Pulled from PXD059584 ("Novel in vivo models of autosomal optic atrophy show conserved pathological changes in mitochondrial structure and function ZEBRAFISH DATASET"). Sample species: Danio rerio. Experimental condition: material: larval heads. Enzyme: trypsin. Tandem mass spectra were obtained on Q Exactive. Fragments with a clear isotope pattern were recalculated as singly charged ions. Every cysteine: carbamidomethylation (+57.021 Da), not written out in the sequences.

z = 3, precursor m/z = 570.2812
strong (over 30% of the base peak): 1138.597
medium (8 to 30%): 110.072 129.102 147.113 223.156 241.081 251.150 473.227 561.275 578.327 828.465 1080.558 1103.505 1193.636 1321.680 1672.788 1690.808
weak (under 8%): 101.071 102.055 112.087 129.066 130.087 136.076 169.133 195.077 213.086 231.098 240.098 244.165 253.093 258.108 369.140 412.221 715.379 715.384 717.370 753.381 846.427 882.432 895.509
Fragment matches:
101.071 immonium Q
102.055 a1
110.072 immonium H
112.087 immonium R-17
129.102 y1-18
130.087 y1-17
147.113 y1
231.098 a2
241.081 b2-18
369.140 b3-18
578.327 y5
715.384 y6
717.370 y12-17^2
828.465 y7
1080.558 y9
1193.636 y10
ID: EEQELHDIHSTRSK (90%)
Formula: C70H113N23O27 | Calculated mass: 1707.8176 Da | Share of listed intensity explained: 36% | Cleavages seen: 6 of 13 | Residues whose order the peaks leave open: E1-E4, H6-D7, S10-S13